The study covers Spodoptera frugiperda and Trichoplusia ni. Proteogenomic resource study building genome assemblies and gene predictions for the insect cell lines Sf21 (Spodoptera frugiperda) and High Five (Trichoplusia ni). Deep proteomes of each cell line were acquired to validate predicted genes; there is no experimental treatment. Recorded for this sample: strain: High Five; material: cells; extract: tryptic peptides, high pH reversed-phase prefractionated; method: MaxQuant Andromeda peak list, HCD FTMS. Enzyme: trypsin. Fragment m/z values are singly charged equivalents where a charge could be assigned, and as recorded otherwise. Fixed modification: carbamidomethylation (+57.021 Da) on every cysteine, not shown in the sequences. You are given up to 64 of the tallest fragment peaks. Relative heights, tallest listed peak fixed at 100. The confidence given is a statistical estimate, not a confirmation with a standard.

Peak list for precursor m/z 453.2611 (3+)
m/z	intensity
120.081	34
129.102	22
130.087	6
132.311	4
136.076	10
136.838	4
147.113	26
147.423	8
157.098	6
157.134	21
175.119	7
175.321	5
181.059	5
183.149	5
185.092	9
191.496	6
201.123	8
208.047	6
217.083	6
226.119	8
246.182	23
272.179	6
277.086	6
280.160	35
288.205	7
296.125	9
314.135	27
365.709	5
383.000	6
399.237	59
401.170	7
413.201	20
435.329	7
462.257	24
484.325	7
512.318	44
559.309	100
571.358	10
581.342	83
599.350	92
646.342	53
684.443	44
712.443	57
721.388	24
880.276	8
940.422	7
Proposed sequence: RLEISLSPSEVK
Estimated confidence: 99%
Other candidates: none
Calculated mass: 1356.7613 Da
Intensity explained: 80%
Backbone bonds with an ion: 8 of 11
Labelled peaks: y1 at 147.113 | y2 at 246.182 | y4 at 462.257 | y5 at 559.309 | y5 2+ at 280.160 | y6 at 646.342 | b3 at 399.237 | b4 at 512.318 | b5 at 599.350 | b6 at 712.443 | y1-H2O at 129.102 | y1-NH3 at 130.087 | b5-H2O at 581.342 | a4 at 484.325 | a5 at 571.358 | a6 at 684.443 | internal SP-CO at 157.098 | internal SP at 185.092 | internal IS at 201.123 | internal SE at 217.083 | internal PSE-H2O at 296.125 | internal PSE at 314.135 | internal SPSE at 401.170 | internal PSEV at 413.201